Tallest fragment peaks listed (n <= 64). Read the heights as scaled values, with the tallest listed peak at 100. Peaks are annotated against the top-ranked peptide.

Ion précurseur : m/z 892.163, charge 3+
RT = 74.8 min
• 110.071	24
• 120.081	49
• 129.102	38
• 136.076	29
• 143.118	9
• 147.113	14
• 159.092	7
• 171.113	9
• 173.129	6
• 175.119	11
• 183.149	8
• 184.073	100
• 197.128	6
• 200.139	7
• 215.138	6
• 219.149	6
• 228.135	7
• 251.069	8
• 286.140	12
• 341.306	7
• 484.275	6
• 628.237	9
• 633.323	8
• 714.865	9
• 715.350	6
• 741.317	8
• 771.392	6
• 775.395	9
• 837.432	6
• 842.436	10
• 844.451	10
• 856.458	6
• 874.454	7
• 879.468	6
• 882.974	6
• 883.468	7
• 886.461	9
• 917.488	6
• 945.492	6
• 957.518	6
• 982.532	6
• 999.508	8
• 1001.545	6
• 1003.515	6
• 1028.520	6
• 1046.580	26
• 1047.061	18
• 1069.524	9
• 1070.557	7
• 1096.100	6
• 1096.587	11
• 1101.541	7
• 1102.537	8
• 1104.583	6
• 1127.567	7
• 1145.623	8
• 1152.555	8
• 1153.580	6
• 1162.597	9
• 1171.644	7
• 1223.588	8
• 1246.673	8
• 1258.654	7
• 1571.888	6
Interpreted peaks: F immonium (120.08) | y1-H2O (129.10) | Y immonium (136.08) | a2 (143.12) | y1 (147.11) | b2 (171.11) | b3 (286.14) | b5 (484.28) | y7 (844.45) | y8 (957.52) | y18++ (1046.58) | y19++ (1096.10) | y20++ (1145.62)
Best candidate: GIDVVVPYFISALETILPDRELSK - 90%
Formula: C124H200N28O37; Calculated monoisotopic mass: 2673.4629 Da; Backbone bonds with an ion: 8 of 23; Measured neutral mass: 2673.467 Da

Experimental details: Organisms in this study: Homo sapiens and Mus musculus. Digestion of the proteins employed trypsin. Fragmentation technique: HCD.